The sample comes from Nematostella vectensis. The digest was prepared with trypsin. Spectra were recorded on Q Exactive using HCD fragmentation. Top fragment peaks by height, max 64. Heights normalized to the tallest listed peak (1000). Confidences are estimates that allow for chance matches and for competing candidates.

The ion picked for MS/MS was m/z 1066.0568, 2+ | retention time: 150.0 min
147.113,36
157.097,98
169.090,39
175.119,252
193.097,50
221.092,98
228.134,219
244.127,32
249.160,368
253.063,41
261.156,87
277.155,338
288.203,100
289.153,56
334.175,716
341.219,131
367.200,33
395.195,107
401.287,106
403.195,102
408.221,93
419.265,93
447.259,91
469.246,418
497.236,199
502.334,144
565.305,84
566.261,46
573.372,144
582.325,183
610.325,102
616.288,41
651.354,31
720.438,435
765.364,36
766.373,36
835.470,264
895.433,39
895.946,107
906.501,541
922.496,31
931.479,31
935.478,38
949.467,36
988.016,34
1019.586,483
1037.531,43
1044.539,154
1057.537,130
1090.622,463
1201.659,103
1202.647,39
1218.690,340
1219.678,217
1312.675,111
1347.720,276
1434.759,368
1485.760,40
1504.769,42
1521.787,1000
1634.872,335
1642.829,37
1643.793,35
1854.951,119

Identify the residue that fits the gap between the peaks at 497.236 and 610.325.
The spacing comes out at 113.089. That corresponds to leucine or isoleucine (L/I), residue mass 113.084.

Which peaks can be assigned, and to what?
175.119: y1 +R
288.203: y2 +I
401.287: y3 +L
502.334: y4 +T
573.372: y5 +A
720.438: y6 +F
835.470: y7 +D
906.501: y8 +A
1019.586: y9 +L
1090.622: y10 +A
1218.690: y11 +Q
1347.720: y12 +E
1434.759: y13 +S
1521.787: y14 +S
1634.872: y15 +L
1854.951: y17 +GY
277.155: b2 +YL
334.175: b3 +G
497.236: b4 +Y
610.325: b5 +L
1201.659: y11-NH3
1504.769: y14-NH3
766.373: b7-H2O
249.160: a2
469.246: a4
582.325: a5
1057.537: parent-NH3(2+)
193.097: GY-CO internal
221.092: GY internal
447.259: LGYL internal

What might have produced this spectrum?
1. YLGYLSSEQALADFATLIR: 99%

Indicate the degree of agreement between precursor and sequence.
Using the theoretical m/z of 1066.0571, one obtains an error of -0.3 ppm.

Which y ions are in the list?
y1, y2, y3, y4, y5, y6, y7, y8, y9, y10, y11, y12, y13, y14, y15 and y17.

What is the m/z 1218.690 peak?
m/z 1218.690 is identified as y11, representing the last 11 residues (QALADFATLIR), charge 1+.